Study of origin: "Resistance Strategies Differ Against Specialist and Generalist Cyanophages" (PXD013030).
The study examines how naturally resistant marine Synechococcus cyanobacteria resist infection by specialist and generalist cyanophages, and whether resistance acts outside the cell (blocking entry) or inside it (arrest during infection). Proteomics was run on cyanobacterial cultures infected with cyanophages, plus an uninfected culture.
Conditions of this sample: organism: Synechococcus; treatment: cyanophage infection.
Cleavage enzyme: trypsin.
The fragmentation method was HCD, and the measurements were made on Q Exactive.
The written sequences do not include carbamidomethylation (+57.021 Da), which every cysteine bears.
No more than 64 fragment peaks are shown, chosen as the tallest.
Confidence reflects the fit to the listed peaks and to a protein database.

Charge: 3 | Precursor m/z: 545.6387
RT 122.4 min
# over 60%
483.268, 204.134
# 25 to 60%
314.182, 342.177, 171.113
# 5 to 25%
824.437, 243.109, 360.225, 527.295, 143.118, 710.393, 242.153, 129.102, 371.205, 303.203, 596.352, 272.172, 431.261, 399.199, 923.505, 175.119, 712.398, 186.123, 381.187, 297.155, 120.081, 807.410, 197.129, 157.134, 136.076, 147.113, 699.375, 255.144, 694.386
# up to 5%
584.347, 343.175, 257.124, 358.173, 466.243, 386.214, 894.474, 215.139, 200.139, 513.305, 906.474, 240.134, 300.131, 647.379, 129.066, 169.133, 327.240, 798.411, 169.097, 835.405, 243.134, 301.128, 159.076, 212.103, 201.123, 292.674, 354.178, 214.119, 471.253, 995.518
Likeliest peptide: VAALTGAQVNNLPNPR (prob. 99%)
Modified residues: none
Precursor error: +2.6 ppm
Bonds covered: 12 of 15
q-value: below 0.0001
Residues whose order the peaks leave open: V1-A2, L4-G6
Marked peaks: 175.119 = y1; 272.172 = y2; 386.214 = y3; 483.268 = y4; 596.352 = y5; 710.393 = y6; 824.437 = y7; 923.505 = y8; 171.113 = b2; 242.153 = b3; 513.305 = b6; 584.347 = b7; 712.398 = b8; 255.144 = y2-NH3; 466.243 = y4-NH3; 807.410 = y7-NH3; 906.474 = y8-NH3; 694.386 = b8-H2O; 143.118 = a2; 129.066 = int. GA; 159.076 = int. TG; 186.123 = int. VN-CO; 197.129 = int. LT-H2O; 212.103 = int. PN; 214.119 = int. VN; 215.139 = int. LT; 257.124 = int. GAQ; 342.177 = int. QVN; 358.173 = int. TGAQ